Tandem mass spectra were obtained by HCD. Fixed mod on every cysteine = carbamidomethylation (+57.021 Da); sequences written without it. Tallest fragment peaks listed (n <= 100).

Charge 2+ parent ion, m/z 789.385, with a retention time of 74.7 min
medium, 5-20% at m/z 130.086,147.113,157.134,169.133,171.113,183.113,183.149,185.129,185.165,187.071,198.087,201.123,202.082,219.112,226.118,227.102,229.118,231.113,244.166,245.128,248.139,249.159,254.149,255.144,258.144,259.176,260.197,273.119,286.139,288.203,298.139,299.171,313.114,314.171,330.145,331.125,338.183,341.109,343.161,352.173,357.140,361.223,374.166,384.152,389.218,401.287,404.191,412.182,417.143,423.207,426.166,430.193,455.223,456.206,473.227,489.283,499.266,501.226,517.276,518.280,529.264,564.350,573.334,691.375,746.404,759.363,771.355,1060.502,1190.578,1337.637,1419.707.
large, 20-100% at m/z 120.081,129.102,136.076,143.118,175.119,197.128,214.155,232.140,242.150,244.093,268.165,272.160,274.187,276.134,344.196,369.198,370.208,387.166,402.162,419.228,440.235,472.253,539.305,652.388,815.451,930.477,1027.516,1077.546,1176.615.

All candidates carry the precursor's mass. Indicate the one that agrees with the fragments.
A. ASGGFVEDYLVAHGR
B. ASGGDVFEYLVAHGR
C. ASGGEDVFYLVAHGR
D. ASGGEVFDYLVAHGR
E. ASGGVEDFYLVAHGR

Final answer: D, ASGGEVFDYLVAHGR. The number of matched b and y ions is 10 for A, 9 for B, 11 for C, 14 for D and 11 for E.

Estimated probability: 90%
Ion assignments: {"120.08": "imm F", "136.08": "imm Y", "175.12": "y1", "198.09": "b3-H2O", "202.08": "internal-SGG", "232.14": "y2", "244.09": "internal-GGE", "273.12": "b4", "286.14": "internal-GEV", "331.13": "internal-SGGE", "343.16": "internal-GGEV", "352.17": "y3-NH3", "369.20": "y3", "374.17": "a5", "384.15": "b5-H2O", "402.16": "b5", "423.21": "y4-NH3", "426.17": "internal-FDY", "440.24": "y4", "501.23": "b6", "539.31": "y5", "652.39": "y6", "815.45": "y7", "930.48": "y8", "1077.55": "y9", "1176.62": "y10", "1419.71": "y13"}